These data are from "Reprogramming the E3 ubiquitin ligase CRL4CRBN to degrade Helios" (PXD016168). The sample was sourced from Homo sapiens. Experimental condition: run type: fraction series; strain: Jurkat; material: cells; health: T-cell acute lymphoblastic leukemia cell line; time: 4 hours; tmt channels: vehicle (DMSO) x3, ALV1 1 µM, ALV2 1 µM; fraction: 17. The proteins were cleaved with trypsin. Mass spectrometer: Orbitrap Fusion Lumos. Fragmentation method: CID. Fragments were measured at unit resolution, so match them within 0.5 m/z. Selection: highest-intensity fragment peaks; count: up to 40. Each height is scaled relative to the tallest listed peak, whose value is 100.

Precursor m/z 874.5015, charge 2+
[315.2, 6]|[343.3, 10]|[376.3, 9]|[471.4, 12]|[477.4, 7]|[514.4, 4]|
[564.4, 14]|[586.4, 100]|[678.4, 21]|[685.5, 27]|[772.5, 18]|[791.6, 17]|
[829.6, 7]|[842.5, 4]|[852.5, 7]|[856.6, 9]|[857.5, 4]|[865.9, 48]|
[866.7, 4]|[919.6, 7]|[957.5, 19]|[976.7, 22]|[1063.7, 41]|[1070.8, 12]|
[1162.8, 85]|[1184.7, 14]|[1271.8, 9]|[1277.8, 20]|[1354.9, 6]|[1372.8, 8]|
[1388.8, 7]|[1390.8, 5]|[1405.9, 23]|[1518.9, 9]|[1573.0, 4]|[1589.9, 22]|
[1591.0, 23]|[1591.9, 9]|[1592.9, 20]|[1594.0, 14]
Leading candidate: (+229.16)-LQDVSGQLNSTK(+229.16)
How sure: high
PTMs: a TMT 6/10/11-plex tag on the N-terminus and a TMT 6/10/11-plex tag on K12
Formula: C69[13C]8H132N18[15N]2O25
Error: +0.2 ppm
Residues the ladder does not order: none
What each peak is:
ion	m/z
y1	376.3
y2	477.4
y3	564.4
y4	678.4
y5	791.6
y6	919.6
y7	976.7
y8	1063.7
y9	1162.8
y10	1277.8
y11	1405.9
b1	343.3
b2	471.4
b3	586.4
b4	685.5
b5	772.5
b6	829.6
b7	957.5
b8	1070.8
b9	1184.7
b10	1271.8
b11	1372.8
y11-NH3	1388.8
b11-H2O	1354.9
a1	315.2
p-H2O²⁺	865.9